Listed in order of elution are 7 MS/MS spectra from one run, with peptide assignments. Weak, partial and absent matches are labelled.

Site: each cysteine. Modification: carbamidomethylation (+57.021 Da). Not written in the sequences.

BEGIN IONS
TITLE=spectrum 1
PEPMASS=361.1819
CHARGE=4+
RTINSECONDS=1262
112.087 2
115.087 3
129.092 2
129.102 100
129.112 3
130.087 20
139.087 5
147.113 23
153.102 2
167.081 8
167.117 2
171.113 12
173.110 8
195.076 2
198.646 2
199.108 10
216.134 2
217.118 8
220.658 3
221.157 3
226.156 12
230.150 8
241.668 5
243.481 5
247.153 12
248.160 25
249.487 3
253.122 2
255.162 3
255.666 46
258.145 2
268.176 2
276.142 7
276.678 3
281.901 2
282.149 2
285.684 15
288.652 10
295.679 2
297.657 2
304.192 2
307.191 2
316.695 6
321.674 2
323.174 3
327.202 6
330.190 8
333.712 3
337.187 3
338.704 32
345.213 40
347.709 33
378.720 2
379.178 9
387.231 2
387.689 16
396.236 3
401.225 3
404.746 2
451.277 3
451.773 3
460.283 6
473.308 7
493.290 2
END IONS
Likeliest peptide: KEPQEPEVCPTK (prob. 90%)
Modified residues: only the fixed ones
Calculated monoisotopic mass: 1440.6919 Da
Stretches of unproven order: K1-E2, P3-C9
What each peak is: 129.102: y1-H2O, 130.087: y1-NH3, 147.113: y1, 173.110: y3++, 230.150: a2, 248.160: y2, 258.145: b2, 327.202: a3, 337.187: b3-H2O, 345.213: y3

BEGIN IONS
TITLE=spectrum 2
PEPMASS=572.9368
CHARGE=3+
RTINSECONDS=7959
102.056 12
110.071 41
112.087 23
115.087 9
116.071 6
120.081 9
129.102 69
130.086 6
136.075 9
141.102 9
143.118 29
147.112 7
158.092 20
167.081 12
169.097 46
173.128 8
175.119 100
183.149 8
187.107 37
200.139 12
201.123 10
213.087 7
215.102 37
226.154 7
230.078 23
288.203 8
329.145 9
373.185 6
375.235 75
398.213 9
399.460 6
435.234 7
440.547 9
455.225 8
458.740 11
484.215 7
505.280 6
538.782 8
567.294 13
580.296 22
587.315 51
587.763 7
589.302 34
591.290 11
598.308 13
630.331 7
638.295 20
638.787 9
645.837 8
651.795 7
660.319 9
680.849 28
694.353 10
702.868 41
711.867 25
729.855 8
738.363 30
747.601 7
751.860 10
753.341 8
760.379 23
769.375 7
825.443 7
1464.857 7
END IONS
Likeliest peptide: VDNLTYRTS(ph)PDSLR (prob. 90%) or VDNLTYRT(ph)SPDSLR (prob. 5%)
Localization is not certain.
Modified residues: phosphorylation on S9
Calculated monoisotopic mass: 1715.7880 Da
Stretches of unproven order: V1-D2, Y6-S9, P10-D11
What each peak is (first sequence): 112.087: Imm-R-NH3, 136.075: Imm-Y, 158.092: y1-NH3, 173.128: internal-SL-CO, 175.119: y1, 187.107: a2, 201.123: internal-SL, 213.087: internal-PD, 215.102: b2, 230.078: internal-DN, 288.203: y2, 329.145: b3, 375.235: y3, 538.782: y9-H3PO4++, 587.315: y5, 587.763: y9++, 589.302: y10-H3PO4++, 638.295: y10++, 645.837: y11-H3PO4++, 702.868: y12-H3PO4++, 751.860: y12++, 760.379: y13-H3PO4++

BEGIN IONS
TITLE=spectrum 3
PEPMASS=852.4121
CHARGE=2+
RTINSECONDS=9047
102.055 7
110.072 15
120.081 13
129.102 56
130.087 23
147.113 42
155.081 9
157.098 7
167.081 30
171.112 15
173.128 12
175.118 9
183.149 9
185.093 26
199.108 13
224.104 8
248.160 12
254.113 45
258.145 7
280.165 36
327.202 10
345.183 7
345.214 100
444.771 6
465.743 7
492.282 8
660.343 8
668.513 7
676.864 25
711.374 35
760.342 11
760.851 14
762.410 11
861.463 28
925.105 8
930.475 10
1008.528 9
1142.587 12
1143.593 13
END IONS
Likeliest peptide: SPS(ph)PLSGHVAQAFPTK (prob. 95%)
Modified residues: phosphorylation on S3
Calculated monoisotopic mass: 1702.8080 Da
Stretches of unproven order: S1-P2, P4-L5, S6-V9, A10-A12
What each peak is: 110.072: Imm-H, 120.081: Imm-F, 129.102: y1-H2O, 130.087: y1-NH3, 147.113: y1, 157.098: a2, 167.081: b2-H2O, 171.112: internal-VA, 185.093: b2, 199.108: internal-PT, 248.160: y2, 254.113: b3-H3PO4, 258.145: internal-LSG, 327.202: y3-H2O, 345.214: y3, 492.282: y4, 676.864: y13++, 711.374: y14-H3PO4++, 762.410: y7, 1142.587: y11, 1143.593: y11 isotope

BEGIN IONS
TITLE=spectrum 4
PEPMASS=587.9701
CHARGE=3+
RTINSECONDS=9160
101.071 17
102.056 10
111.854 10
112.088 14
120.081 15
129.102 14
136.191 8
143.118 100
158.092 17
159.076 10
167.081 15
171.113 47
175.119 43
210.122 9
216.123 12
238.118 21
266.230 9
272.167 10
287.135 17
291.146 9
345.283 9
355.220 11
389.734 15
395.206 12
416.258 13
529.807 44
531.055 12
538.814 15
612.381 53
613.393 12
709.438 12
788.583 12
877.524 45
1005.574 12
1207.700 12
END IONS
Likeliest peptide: AVTGQTTQVS(ph)PPVIAGR (prob. 98%)
Modified residues: phosphorylation on S10
Calculated monoisotopic mass: 1760.8822 Da
Stretches of unproven order: A1-V2, T3-S10, P12-V13, I14-G16
What each peak is: 101.071: Imm-Q, 112.088: Imm-R-NH3, 143.118: a2, 158.092: y1-NH3, 159.076: internal-TG, 171.113: b2, 175.119: y1, 287.135: internal-TGQ, 355.220: y7++, 389.734: y8-H3PO4++, 416.258: y4, 612.381: y6, 709.438: y7, 877.524: y9-H3PO4, 1005.574: y10-H3PO4

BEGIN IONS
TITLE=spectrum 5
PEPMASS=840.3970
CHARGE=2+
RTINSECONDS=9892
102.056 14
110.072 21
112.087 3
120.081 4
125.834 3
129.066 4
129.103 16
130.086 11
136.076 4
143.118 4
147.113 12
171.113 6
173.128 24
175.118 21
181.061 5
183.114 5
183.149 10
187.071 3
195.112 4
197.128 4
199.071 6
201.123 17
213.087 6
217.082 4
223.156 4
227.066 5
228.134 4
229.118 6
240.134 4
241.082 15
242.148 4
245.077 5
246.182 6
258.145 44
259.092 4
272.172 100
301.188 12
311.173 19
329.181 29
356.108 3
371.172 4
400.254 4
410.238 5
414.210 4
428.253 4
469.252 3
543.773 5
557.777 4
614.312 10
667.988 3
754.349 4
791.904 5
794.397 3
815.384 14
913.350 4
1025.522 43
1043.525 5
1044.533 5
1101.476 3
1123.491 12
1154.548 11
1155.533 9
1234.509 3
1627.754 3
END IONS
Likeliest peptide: SLGAVEPICSVNT(ph)PR (prob. 95%)
Modified residues: phosphorylation on T13
Calculated monoisotopic mass: 1678.7750 Da
Stretches of unproven order: S1-L2, P7-I8, C9-T13
What each peak is: 102.056: Imm-E, 112.087: Imm-R-NH3, 129.066: internal-GA, 143.118: internal-LG-CO, 171.113: internal-LG, 173.128: a2, 175.118: y1, 183.114: b2-H2O, 201.123: b2, 228.134: internal-GAV, 229.118: internal-VE, 240.134: b3-H2O, 242.148: internal-LGA, 258.145: b3, 272.172: y2, 301.188: a4, 311.173: b4-H2O, 329.181: b4, 371.172: internal-PIC, 400.254: a5, 410.238: b5-H2O, 428.253: b5, 469.252: y4-H3PO4, 815.384: y7-H3PO4, 913.350: y7, 1025.522: y9-H3PO4, 1123.491: y9, 1154.548: y10-H3PO4, 1234.509: y10-H2O

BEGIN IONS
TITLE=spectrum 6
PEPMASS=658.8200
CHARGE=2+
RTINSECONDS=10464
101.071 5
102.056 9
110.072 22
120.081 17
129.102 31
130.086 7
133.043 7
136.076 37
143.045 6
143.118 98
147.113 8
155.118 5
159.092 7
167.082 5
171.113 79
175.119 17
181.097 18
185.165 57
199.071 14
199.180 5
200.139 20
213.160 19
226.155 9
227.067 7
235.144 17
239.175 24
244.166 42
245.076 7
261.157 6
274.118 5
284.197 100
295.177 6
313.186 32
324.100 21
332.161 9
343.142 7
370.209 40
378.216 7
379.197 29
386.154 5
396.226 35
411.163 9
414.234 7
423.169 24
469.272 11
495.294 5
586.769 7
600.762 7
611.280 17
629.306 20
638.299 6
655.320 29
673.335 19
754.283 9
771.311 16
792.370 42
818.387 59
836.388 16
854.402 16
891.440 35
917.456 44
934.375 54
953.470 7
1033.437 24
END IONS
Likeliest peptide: GLIVYCVTS(ph)PK (prob. 99%)
Modified residues: phosphorylation on S9
Calculated monoisotopic mass: 1315.6247 Da
Stretches of unproven order: G1-L2, V7-T8
What each peak is: 129.102: y1-H2O, 130.086: y1-NH3, 133.043: Imm-C(cam), 136.076: Imm-Y, 143.118: a2, 147.113: y1, 171.113: b2, 185.165: internal-IV-CO, 213.160: internal-IV, 226.155: y2-H2O, 244.166: y2, 284.197: b3, 313.186: y3-H3PO4, 324.100: internal-YC, 411.163: y3, 414.234: y4-H3PO4, 423.169: internal-VYC, 611.280: y5, 673.335: y6-H3PO4, 754.283: y6-NH3, 771.311: y6, 836.388: y7-H3PO4, 934.375: y7, 1033.437: y8

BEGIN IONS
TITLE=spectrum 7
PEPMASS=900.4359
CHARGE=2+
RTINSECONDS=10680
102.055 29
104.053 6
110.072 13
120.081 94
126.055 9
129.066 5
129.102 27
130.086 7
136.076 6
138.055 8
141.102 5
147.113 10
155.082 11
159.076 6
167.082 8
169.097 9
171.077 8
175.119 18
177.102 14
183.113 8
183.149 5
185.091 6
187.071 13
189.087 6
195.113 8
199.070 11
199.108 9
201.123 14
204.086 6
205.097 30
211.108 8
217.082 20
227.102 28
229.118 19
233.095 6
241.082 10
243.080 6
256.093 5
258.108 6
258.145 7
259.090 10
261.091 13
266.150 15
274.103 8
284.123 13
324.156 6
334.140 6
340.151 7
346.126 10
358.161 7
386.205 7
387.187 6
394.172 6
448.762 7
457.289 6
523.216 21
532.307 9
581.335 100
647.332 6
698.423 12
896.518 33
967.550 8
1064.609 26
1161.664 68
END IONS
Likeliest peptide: S(ph)STGPEPPAPTPLLAER (prob. 45%) or SST(ph)GPEPPAPTPLLAER (prob. 25%) or SS(ph)TGPEPPAPTPLLAER (prob. 20%)
Localization is not certain.
What each peak is (first sequence): 102.055: Imm-E, 175.119: y1, 258.108: b3-H3PO4, 266.150: internal-PPA, 284.123: internal-GPE, 324.156: internal-PEP, 448.762: y8++, 581.335: y11++, 698.423: y6, 896.518: y8, 967.550: y9, 1064.609: y10, 1161.664: y11

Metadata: Taxonomy: Homo sapiens. The sample: health: multiple myeloma; strain: MM.1S; extract: phosphopeptide enrichment (Fe3+-IMAC). Enzyme: trypsin. Which instrument and fragmentation? Q Exactive Plus and HCD.